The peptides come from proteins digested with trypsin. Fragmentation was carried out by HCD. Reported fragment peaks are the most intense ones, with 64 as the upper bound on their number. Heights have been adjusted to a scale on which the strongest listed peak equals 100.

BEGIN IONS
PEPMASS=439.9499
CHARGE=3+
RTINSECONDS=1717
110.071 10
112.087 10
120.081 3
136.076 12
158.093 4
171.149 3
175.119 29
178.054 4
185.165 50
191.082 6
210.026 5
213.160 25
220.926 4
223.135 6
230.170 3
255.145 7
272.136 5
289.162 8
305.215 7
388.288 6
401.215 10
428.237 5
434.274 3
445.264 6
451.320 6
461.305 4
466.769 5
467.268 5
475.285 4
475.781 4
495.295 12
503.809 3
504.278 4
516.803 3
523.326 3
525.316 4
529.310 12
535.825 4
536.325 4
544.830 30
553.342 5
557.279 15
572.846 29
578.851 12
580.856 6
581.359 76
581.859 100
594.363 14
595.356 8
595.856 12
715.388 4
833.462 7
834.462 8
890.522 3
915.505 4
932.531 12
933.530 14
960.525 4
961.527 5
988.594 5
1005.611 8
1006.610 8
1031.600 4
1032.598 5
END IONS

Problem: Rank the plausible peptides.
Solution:
  LVVK[+304.2071]ERNR | 95%

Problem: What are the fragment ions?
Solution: 112.087 [imm(R-NH3)]; 158.093 [y1-NH3]; 175.119 [y1]; 185.165 [a2]; 213.160 [b2]; 223.135 [y3²⁺]; 272.136 [y2-NH3]; 289.162 [y2]; 305.215 [intact tag]; 428.237 [y3-NH3]; 434.274 [parent-NH3³⁺]; 445.264 [y3]; 495.295 [y5-NH3²⁺]; 503.809 [y5²⁺]; 544.830 [y6-NH3²⁺]; 553.342 [y6²⁺]; 557.279 [y4-NH3]; 594.363 [y7-NH3²⁺]; 988.594 [y5-H2O]; 1006.610 [y5]

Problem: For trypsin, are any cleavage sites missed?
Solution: No cut occurred after K4 and R6, so the count is 2.

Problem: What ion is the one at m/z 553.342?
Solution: Ion: y6²⁺. m/z: 553.342. Corresponds to the last 6 residues (VKERNR), charge 2+.

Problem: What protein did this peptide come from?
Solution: Septin-4 (Septin4, P28661, Mus musculus), residues 418 to 425.